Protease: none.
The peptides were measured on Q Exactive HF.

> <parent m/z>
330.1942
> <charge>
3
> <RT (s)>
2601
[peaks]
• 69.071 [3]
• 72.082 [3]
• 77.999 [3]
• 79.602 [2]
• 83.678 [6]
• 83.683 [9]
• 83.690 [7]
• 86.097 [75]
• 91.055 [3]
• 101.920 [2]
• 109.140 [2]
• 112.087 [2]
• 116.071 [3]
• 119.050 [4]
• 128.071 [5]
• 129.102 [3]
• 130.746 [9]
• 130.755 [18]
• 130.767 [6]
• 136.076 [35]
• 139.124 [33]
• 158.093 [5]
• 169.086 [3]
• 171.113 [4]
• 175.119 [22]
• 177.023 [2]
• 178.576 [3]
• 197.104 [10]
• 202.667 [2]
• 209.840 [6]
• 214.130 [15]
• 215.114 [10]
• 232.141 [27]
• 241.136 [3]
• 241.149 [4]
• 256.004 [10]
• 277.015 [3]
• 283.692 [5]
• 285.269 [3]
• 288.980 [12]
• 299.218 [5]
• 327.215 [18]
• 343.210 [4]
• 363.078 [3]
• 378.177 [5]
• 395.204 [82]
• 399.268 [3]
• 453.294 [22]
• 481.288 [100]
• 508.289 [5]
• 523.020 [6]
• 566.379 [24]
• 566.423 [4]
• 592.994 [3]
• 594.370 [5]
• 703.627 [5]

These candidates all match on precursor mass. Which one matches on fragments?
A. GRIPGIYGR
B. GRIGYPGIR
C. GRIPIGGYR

A

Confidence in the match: confident, 99%
Annotated peaks:
ion	m/z
immonium L/I	86.097
immonium R-NH3	112.087
immonium Y	136.076
y1-NH3	158.093
internal GI	171.113
y1	175.119
b2-NH3	197.104
b2	214.130
y2-NH3	215.114
y2	232.141
b5++	241.149
a3	299.218
b3	327.215
y3-NH3	378.177
y3	395.204
a5	453.294
b5	481.288
y4	508.289
a6	566.379
b6	594.370